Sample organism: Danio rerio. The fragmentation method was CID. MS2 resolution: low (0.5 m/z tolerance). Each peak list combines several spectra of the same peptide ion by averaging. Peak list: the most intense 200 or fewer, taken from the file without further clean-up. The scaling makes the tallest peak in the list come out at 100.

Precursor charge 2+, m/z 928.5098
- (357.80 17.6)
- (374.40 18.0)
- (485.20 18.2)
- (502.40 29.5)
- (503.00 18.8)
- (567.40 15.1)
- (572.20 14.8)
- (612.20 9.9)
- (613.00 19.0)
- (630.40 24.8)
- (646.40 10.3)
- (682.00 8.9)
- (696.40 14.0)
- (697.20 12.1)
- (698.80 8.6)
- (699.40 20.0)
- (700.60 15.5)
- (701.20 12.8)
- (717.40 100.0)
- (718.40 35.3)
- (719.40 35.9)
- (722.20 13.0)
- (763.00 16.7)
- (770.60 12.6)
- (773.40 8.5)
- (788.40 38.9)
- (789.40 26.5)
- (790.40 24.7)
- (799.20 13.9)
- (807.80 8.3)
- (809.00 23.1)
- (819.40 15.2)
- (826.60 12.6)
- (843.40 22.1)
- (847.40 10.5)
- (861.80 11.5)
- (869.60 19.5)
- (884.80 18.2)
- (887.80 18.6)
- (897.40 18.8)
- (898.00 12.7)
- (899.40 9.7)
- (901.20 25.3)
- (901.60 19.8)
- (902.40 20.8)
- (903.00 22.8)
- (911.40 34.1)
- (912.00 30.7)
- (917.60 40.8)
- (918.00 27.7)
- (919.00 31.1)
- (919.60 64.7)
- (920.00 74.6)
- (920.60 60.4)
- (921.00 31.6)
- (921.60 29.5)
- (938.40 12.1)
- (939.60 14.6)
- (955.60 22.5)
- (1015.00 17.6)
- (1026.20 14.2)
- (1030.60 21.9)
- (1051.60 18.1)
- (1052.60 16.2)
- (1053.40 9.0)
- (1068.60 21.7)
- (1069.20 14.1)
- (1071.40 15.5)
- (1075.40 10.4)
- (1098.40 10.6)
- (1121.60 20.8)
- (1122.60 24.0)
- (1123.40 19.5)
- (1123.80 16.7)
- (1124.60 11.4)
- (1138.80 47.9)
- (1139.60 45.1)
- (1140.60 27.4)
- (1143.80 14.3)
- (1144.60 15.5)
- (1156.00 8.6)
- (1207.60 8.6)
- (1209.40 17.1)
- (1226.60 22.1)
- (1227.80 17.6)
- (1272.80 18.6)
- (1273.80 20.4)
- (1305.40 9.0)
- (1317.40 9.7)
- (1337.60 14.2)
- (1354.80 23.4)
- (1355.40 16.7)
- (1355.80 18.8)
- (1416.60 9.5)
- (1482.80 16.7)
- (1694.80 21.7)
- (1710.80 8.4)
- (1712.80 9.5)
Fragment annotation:
502.40 y4
630.40 y5 +Q
717.40 y6 +S
788.40 y7 +A
901.60 y8 +L
1030.60 y9 +E
1272.80 y11 +EI
826.60 b7
955.60 b8 +E
1068.60 b9 +L
1226.60 b11 +AS
1354.80 b12 +Q
1482.80 b13 +Q
699.40 y6-18
567.40 b5-17
696.40 b6-17
1051.60 b9-17
1121.60 b10-18
1122.60 b10-17
920.00 prec-18^2+
718.40 y6 13C
1123.40 b10-17 13C
Suggested sequence: QIQTLEIELASQQNLK
Reliability: secure
Competing matches: none in contention
Molecular formula: C80H138N22O28; Monoisotopic mass: 1855.0051 Da; Bonds covered: 8 of 15; Residues the ladder does not order: Q1-L5, E6-I7, N14-K16